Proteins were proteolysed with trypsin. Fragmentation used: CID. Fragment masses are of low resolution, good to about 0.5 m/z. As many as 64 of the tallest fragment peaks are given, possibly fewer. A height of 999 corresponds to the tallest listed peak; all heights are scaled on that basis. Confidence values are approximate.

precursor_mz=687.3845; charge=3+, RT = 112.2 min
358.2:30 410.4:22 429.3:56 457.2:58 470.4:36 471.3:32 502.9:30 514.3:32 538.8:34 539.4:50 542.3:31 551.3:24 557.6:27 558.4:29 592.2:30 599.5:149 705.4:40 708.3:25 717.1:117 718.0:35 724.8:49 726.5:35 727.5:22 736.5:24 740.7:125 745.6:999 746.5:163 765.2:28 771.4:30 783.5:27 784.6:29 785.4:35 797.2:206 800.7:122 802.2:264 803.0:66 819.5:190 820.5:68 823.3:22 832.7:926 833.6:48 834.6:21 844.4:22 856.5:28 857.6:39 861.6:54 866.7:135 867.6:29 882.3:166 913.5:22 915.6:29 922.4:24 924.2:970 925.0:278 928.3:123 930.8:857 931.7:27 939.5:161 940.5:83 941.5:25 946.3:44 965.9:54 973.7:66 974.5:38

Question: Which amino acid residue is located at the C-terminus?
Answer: Lysine, written K.

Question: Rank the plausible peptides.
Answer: AEPVALM(ox)SLQGKPVLYSLK
ID confidence: 90%

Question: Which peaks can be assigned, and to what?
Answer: 832.7 y15^2 | 930.8 y17^2 | 797.2 y14^2 | 819.5 y7 | 882.3 y16^2 | 740.7 y13^2 | 928.3 b9 | 820.5 y7 13C

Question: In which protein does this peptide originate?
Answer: D-alanine--D-alanine ligase (ddl, Q6MQ94, Bdellovibrio bacteriovorus), residues 74 to 92.

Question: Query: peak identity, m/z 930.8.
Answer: m/z 930.8 corresponds to y17^2, i.e. the last 17 residues (PVALMSLQGKPVLYSLK), charge 2+.

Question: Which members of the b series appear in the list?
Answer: b9.

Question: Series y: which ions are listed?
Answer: y7, y13, y14, y15, y16 and y17.